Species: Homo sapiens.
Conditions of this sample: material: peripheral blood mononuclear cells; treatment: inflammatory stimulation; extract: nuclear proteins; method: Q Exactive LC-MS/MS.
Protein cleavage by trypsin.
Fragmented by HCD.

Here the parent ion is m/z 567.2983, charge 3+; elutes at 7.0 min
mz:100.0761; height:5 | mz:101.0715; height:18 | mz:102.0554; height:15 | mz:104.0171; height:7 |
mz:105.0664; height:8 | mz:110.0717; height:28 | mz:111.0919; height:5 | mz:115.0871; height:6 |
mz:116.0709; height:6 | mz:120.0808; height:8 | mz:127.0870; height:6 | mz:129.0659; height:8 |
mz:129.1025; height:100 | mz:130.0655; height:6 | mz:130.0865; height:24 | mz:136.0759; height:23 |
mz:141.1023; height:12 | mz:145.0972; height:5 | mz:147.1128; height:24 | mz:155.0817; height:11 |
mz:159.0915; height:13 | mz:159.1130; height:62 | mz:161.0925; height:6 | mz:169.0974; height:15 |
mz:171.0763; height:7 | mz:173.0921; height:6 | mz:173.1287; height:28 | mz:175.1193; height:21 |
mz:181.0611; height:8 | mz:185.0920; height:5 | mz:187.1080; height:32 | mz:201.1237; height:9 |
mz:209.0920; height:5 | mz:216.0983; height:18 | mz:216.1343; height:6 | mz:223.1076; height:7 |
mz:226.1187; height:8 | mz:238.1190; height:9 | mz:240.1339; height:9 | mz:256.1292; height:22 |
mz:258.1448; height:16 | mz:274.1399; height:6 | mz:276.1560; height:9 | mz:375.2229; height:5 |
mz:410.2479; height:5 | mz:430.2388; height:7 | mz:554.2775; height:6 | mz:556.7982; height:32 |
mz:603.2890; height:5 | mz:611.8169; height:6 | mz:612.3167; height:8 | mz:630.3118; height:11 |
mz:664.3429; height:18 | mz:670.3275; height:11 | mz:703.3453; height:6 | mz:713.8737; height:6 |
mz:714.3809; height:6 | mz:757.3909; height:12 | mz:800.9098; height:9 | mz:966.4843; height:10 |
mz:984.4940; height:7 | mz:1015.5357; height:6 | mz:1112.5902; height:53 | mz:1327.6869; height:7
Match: VSSVSQPGVRPAC[+57.0215]VEK
Estimated confidence: high
PTMs: carbamidomethylation on C13 | Theoretical neutral mass: 1698.8723 Da | Precursor mass error: +0.5 ppm | Matched intensity: 64% | Protein's organism: Homo sapiens
Peak identities:
129.1025 y1-H2O
159.1130 a2
1112.5902 y10
187.1080 b2
556.7982 y10++
147.1128 y1
130.0865 y1-NH3
256.1292 b3-H2O
216.0983 internal SQ
664.3429 y12++
101.0715 immonium Q
258.1448 y2-H2O
102.0554 immonium E
169.0974 b2-H2O
757.3909 y14++
155.0817 internal PG
800.9098 y15++
276.1560 y2
226.1187 internal QP
612.3167 y11-NH3++
1327.6869 y12
127.0870 internal PG-CO
274.1399 b3
703.3453 y6
714.3809 y13++ 13C
1015.5357 y9
611.8169 y11-H2O++
713.8737 y13++
375.2229 y3
410.2479 internal PGVR